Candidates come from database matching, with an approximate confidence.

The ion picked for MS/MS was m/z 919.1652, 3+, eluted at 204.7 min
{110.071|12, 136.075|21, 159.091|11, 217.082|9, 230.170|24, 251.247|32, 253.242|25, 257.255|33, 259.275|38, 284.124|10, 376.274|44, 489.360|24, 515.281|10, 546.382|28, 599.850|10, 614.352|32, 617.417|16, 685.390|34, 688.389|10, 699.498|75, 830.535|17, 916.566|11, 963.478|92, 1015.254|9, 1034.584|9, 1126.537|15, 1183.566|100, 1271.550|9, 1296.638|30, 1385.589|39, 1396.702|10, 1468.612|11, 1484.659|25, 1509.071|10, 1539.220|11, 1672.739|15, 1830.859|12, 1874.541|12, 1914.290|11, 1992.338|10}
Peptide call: [+229.1629]-GPMVAYDYGIVTDTNVMPIIK[+229.1629]
Confidence: almost certain
Alternatives: none found
Modified residues: a TMT 6/10/11-plex tag on the N-terminus and a TMT 6/10/11-plex tag on K21
Chemical formula: C120[13C]8H205N25[15N]2O35S2
Calculated mass: 2754.4742 Da
Mass error: -0.2 ppm
Matched intensity: 55%
From protein: Fibrillin 1 (MGAL_10B036187, A0A8B6GUZ8)
Order taken from the database: G1-M3, Y6-D7, V11-V16, P18-I19
Peak assignments:
1183.566  b9
963.478  b7
699.498  y4
376.274  y1
685.390  b5
614.352  b4
1296.638  b10
489.360  y2
230.170  whole tag
136.075  Y immonium
830.535  y5
1126.537  b8
515.281  b3
217.082  internal TD

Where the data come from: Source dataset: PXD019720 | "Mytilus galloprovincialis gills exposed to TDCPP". The sample was sourced from Mytilus galloprovincialis. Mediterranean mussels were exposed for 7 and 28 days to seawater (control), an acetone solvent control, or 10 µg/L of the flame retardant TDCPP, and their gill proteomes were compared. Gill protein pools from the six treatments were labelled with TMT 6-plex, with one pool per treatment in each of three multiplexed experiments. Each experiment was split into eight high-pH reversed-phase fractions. Sample conditions: run type: fraction series; material: gills; mixed conditions: control, solvent control (acetone) and TDCPP 10 µg/L at 7 and 28 days; extract: high pH reversed-phase peptide fraction; fraction: fraction 6. The protease here was trypsin. Spectra from LTQ Orbitrap Elite.